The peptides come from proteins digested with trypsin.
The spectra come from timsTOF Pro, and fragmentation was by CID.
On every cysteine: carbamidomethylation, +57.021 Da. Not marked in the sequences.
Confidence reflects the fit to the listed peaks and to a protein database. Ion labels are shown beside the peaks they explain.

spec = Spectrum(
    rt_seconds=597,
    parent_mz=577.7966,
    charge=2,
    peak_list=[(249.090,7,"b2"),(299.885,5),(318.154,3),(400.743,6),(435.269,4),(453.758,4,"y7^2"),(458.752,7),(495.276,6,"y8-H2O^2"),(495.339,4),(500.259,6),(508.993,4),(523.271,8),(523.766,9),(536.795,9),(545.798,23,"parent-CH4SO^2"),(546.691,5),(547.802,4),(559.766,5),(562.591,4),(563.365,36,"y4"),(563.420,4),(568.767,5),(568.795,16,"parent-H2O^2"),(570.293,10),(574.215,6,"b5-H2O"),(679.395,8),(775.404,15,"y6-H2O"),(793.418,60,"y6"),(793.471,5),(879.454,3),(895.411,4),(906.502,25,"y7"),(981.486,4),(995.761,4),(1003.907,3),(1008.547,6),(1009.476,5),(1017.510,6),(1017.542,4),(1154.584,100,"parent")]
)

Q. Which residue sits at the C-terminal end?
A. K, that is, lysine.

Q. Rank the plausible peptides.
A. M[Oxidation]TLDDFRIK (99%)

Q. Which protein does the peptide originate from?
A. Keratin, type I cytoskeletal 9 (KRT9, P35527), residues 234 to 242.